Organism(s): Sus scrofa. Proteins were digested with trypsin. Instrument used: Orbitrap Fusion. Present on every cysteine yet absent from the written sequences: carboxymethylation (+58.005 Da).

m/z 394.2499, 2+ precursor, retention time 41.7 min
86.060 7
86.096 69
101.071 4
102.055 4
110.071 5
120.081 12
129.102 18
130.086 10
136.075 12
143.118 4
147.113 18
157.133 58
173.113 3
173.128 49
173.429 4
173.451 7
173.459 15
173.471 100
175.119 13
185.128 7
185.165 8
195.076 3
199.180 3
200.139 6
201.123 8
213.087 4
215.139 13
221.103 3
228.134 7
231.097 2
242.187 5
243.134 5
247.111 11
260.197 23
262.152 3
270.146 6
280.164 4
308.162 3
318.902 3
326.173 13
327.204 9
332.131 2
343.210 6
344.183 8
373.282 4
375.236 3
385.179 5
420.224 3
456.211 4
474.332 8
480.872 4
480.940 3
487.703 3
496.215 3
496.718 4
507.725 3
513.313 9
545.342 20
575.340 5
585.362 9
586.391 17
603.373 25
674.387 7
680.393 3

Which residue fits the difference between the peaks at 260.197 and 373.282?
The gap amounts to 113.085; the matching residue is leucine or isoleucine (L/I) at residue mass 113.084.

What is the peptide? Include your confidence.
AIETLIK
Conf.: 0.90

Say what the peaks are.
86.096 imm. L/I
157.133 a2
603.373 y5
260.197 y2
147.113 y1
129.102 y1-H2O
326.173 int(IET-H2O)
130.086 y1-NH3
585.362 y5-H2O
344.183 int(IET)
474.332 y4
185.128 b2
242.187 y2-H2O
373.282 y3
102.055 imm. E

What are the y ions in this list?
y1, y2, y3, y4 and y5.